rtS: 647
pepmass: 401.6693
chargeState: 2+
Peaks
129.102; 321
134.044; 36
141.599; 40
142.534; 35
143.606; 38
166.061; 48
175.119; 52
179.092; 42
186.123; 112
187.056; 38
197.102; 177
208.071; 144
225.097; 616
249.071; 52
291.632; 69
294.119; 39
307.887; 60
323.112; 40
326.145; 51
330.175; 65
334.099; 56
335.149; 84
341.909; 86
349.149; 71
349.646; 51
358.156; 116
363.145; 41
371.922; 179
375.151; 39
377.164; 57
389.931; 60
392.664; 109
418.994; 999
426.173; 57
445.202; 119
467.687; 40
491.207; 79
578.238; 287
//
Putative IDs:
1. SHSGGKDD | high, 99%
Modified residues: none; Formula: C30H47N11O15; Calculated monoisotopic mass: 801.3253 Da; Matched intensity: 44%; Bonds covered: 6 of 7; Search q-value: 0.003; Protein: Catechol-O-methyltransferase domain containing 1 (comtd1, A0A8C4GUG2); Protein's organism: Dicentrarchus labrax; Precursor neutral mass: 801.324 Da; Specificity: one end was not made by the enzyme; Residues the ladder does not order: none
Peak labels:
b2 225.097
y6 578.238
a2 197.102
y7(2+) 358.156
internal-GK 186.123
p-H2O(2+) 392.664
b7(2+) 335.149
y5 491.207
y7-H2O(2+) 349.149
internal-SGGK 330.175
y3 377.164
b5 426.173
y2 249.071
b7-H2O(2+) 326.145
b3-H2O 294.119
y1 134.044

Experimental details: Species: Dicentrarchus labrax. The study characterises the serum proteome of European sea bass by shotgun proteomics and compares serum from fish vaccinated against red-spotted grouper nervous necrosis nodavirus (RGNNV) with serum from unvaccinated fish. The sample: material: blood serum. Proteolysis: trypsin. Recorded on Orbitrap Exploris 480.